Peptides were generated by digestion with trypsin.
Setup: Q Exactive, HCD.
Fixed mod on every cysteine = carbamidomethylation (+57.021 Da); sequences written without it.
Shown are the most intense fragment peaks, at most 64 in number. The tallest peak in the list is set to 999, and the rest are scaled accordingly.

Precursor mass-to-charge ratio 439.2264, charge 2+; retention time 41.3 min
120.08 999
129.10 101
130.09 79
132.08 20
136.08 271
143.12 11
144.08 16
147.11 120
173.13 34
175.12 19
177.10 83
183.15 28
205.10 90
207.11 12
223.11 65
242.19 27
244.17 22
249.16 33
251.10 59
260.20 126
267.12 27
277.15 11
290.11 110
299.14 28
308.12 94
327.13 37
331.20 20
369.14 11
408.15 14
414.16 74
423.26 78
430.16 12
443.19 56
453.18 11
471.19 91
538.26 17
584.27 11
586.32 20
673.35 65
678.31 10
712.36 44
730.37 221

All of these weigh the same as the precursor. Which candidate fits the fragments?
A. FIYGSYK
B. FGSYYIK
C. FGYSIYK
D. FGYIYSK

Candidate B.

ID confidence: 99%
Assignments:
ion	m/z
y1	147.11
y2	260.20
y3	423.26
y4	586.32
y5	673.35
y6	730.37
b2	205.10
y1-H2O	129.10
y1-NH3	130.09
y2-H2O	242.19
y6-H2O	712.36
a2	177.10
int(SY-CO)	223.11
int(YI-CO)	249.16
int(SY)	251.10
int(YI)	277.15
int(GSY-H2O)	290.11
int(YY-CO)	299.14
int(GSY)	308.12
int(YY)	327.13
int(SYY)	414.16
int(GSYY)	471.19
imm F	120.08
imm Y	136.08